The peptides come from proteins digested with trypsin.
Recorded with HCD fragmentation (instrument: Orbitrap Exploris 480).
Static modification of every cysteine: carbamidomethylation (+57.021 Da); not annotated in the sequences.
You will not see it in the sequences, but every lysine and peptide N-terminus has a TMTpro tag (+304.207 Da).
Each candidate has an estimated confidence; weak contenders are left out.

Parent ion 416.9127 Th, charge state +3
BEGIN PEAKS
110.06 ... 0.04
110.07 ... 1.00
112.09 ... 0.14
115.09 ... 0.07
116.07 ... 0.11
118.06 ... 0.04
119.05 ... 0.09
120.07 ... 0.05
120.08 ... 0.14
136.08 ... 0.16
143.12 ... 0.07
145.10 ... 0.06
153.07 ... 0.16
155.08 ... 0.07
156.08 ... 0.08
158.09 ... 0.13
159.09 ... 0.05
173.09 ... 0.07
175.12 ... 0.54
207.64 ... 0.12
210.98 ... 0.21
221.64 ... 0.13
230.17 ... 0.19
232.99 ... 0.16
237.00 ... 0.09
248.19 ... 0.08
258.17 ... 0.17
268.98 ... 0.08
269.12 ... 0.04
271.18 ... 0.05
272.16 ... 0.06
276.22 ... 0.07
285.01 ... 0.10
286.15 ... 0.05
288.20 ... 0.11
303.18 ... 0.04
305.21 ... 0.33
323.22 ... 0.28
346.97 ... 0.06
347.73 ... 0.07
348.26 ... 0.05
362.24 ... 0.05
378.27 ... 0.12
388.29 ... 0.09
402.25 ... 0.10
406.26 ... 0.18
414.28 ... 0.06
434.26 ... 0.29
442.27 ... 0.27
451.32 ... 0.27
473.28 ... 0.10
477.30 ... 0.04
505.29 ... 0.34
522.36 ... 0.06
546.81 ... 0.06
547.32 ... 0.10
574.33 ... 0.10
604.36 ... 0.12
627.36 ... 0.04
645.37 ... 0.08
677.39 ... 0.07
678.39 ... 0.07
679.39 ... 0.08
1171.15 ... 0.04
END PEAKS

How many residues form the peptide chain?
Peptide length = 9 residues.

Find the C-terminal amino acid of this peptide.
It is arginine (R).

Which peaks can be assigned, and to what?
{"y1": 175.12, "y2": 303.18, "y3": 402.25, "y4": 473.28, "y5": 574.33, "y6": 645.37, "b1": 434.26, "b2": 505.29, "b3": 604.36, "y1-NH3": 158.09, "y2-NH3": 286.15, "y6-H2O": 627.36, "a1": 406.26, "a2": 477.30, "immonium R-NH3": 112.09, "whole tag": 305.21}

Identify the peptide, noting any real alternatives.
{"EAVATAVQR": 0.99}

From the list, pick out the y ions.
y1, y2, y3, y4, y5 and y6.

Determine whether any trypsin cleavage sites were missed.
Zero.

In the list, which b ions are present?
b1, b2 and b3.

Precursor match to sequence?
The error is +0.3 ppm, given a calculated m/z of 416.9126.